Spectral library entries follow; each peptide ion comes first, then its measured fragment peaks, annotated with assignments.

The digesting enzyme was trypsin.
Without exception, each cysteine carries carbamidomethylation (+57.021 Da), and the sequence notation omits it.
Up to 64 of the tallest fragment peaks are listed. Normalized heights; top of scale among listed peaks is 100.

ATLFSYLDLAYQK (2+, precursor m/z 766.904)
(110.07 : 9)
(120.08 : 52) "imm F"
(127.09 : 4)
(129.10 : 12) "y1-H2O+"
(130.09 : 9) "y1-NH3+"
(136.08 : 35) "imm Y"
(145.10 : 19) "a2+"
(147.11 : 14) "y1+"
(155.08 : 23) "b2-H2O+"
(173.09 : 26) "b2+"
(187.14 : 12) "internal TL-CO"
(207.11 : 8) "internal FS-CO"
(215.14 : 9) "internal TL"
(223.11 : 6) "internal SY-CO"
(223.14 : 6)
(229.12 : 5) "internal LD"
(233.17 : 23) "internal LF-CO"
(235.11 : 11) "internal FS"
(239.11 : 4)
(240.13 : 5)
(251.10 : 6) "internal SY"
(257.16 : 11) "y2-H2O+"
(258.14 : 19) "y2-NH3+"
(261.16 : 12) "internal LF"
(267.11 : 9)
(268.17 : 100) "b3-H2O+"
(275.17 : 18) "y2+"
(286.18 : 14) "b3+"
(292.13 : 15) "internal YQ"
(300.16 : 12) "internal DLA"
(330.18 : 4) "internal LFS-H2O"
(346.18 : 6)
(348.19 : 7) "internal LFS"
(355.20 : 6)
(362.18 : 4)
(380.16 : 4)
(380.20 : 2)
(387.16 : 4)
(392.18 : 7) "internal YLD"
(405.25 : 7)
(438.23 : 36) "y3+"
(479.21 : 6) "internal SYLD"
(500.25 : 5)
(509.27 : 26) "y4+"
(532.24 : 4)
(576.30 : 7)
(614.40 : 2)
(622.36 : 24) "y5+"
(645.32 : 7)
(663.33 : 7)
(737.38 : 27) "y6+"
(739.37 : 5)
(826.40 : 4)
(850.47 : 24) "y7+"
(1013.53 : 25) "y8+"
(1042.58 : 6)
(1100.56 : 52) "y9+"
(1102.55 : 7)
(1155.66 : 5)
(1229.60 : 4)
(1247.63 : 23) "y10+"
(1249.61 : 5)
(1268.75 : 11)
(1360.70 : 2)
Confidence in the match: high, 99%

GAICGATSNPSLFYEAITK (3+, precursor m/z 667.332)
(147.11 : 24) "y1+"
(155.08 : 18)
(157.10 : 14)
(167.08 : 27)
(173.09 : 27)
(175.12 : 15)
(183.08 : 8)
(185.09 : 17)
(187.07 : 21)
(187.14 : 13)
(197.13 : 8)
(201.09 : 35)
(201.12 : 9)
(215.14 : 8)
(218.06 : 8)
(229.12 : 8)
(230.15 : 7) "y2-H2O+"
(233.16 : 7)
(242.15 : 27) "b3+"
(248.16 : 52) "y2+"
(249.12 : 21)
(277.12 : 22)
(280.17 : 8)
(281.12 : 15)
(283.14 : 17)
(289.10 : 35) "internal CGA"
(293.11 : 9)
(311.14 : 18)
(349.18 : 26)
(359.03 : 16)
(361.24 : 26) "y3+"
(364.15 : 29) "internal YEA"
(372.14 : 8)
(392.15 : 29)
(402.18 : 8) "b4+"
(432.28 : 33) "y4+"
(440.18 : 8) "internal FYE"
(449.24 : 9)
(496.25 : 34)
(511.22 : 31) "internal FYEA"
(530.24 : 8) "b6+"
(548.31 : 15)
(561.32 : 31) "y5+"
(574.21 : 7)
(624.30 : 9)
(627.29 : 38)
(676.28 : 9)
(679.34 : 18)
(724.39 : 77) "y6+"
(740.38 : 24)
(789.37 : 13)
(808.39 : 8)
(814.35 : 9) "b9-H2O+"
(855.41 : 39)
(856.40 : 41)
(871.46 : 100) "y7+"
(984.54 : 28) "y8+"
(998.43 : 8) "b11-H2O+"
(1071.57 : 25) "y9+"
(1084.45 : 15)
(1131.50 : 8)
(1132.52 : 23)
(1168.61 : 37) "y10+"
(1169.64 : 35)
Confidence in the match: high, 99%

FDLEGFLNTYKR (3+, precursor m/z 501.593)
(104.05 : 1)
(120.08 : 100) "imm F"
(129.10 : 6)
(133.09 : 2)
(136.08 : 4) "imm Y"
(143.12 : 1)
(146.06 : 5)
(147.11 : 2)
(169.06 : 1) "internal EG-H2O"
(174.06 : 2)
(175.12 : 8) "y1+"
(177.10 : 7) "internal GF-CO"
(185.17 : 3)
(186.09 : 1)
(187.07 : 2) "internal EG"
(191.12 : 4)
(201.12 : 16) "internal DL-CO"
(205.10 : 3) "internal GF"
(215.14 : 7) "internal LE-CO"
(216.10 : 1) "internal NT"
(217.10 : 11)
(218.15 : 1)
(228.13 : 1) "internal LN"
(229.12 : 4) "internal DL"
(233.16 : 2) "internal FL-CO"
(235.11 : 10) "a2+"
(243.13 : 3) "internal LE"
(257.13 : 2)
(261.16 : 1) "internal FL"
(263.10 : 11) "b2+"
(280.13 : 1)
(285.15 : 1)
(290.19 : 1)
(300.15 : 1) "internal LEG"
(303.21 : 2) "y2+"
(316.13 : 1) "internal EGF-H2O"
(330.18 : 1)
(334.14 : 3) "internal EGF"
(356.19 : 5)
(436.18 : 7)
(455.26 : 1)
(466.28 : 4) "y3+"
(489.27 : 1)
(504.24 : 1)
(549.26 : 7)
(564.80 : 1)
(567.32 : 7) "y4+"
(573.33 : 6)
(602.35 : 1)
(620.30 : 7)
(664.34 : 5) "y5-NH3+"
(672.40 : 7)
(681.37 : 12) "y5+"
(719.37 : 1)
(777.42 : 2) "y6-NH3+"
(785.49 : 1)
(794.45 : 10) "y6+"
(835.19 : 1)
(840.59 : 1)
(941.52 : 2) "y7+"
(998.54 : 9) "y8+"
(1127.57 : 4) "y9+"
Confidence in the match: high, 99%

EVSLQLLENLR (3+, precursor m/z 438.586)
(101.07 : 23) "imm Q"
(102.05 : 20) "a1+"
(110.07 : 89)
(111.12 : 14)
(129.10 : 48)
(130.09 : 19)
(133.09 : 20)
(135.10 : 24)
(147.11 : 21)
(168.44 : 12)
(173.13 : 20)
(175.12 : 18) "y1+"
(183.11 : 59)
(184.83 : 11)
(199.11 : 16)
(201.12 : 85) "a2+"
(204.13 : 85)
(207.09 : 13)
(216.22 : 11)
(227.10 : 49)
(229.12 : 51) "b2+"
(243.14 : 12)
(252.11 : 77)
(298.14 : 19) "b3-H2O+"
(302.08 : 18)
(316.15 : 14) "b3+"
(317.22 : 100)
(319.11 : 79)
(329.18 : 17) "internal SLQ"
(347.18 : 54)
(365.19 : 49)
(393.21 : 16)
(402.25 : 45) "y3+"
(430.30 : 19)
(455.21 : 20)
(531.29 : 81) "y4+"
(644.37 : 41) "y5+"
(711.29 : 17)
(758.46 : 19)
(791.84 : 13)
Confidence in the match: high, 99%